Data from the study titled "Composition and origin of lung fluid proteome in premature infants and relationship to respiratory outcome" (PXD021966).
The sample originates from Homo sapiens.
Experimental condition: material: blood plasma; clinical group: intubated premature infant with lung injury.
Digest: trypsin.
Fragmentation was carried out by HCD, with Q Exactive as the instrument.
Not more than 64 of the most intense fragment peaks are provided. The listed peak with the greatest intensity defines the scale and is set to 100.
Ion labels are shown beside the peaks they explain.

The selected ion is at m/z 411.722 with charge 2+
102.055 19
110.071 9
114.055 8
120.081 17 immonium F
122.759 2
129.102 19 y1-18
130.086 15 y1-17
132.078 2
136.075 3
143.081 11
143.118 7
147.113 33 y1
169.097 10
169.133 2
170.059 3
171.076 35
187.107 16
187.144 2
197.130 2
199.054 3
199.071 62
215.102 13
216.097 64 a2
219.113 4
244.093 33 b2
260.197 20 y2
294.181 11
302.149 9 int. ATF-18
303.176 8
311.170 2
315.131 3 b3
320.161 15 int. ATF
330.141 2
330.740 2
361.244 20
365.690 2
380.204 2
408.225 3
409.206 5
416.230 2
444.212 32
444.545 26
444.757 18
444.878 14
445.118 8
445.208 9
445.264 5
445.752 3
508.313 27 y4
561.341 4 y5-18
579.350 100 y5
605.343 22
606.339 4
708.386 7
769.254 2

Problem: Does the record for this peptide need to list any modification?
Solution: None to report.

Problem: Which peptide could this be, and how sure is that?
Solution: DQATFIK
Confidence: fairly high
Alternatives: -

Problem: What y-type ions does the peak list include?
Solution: y1, y2, y4 and y5.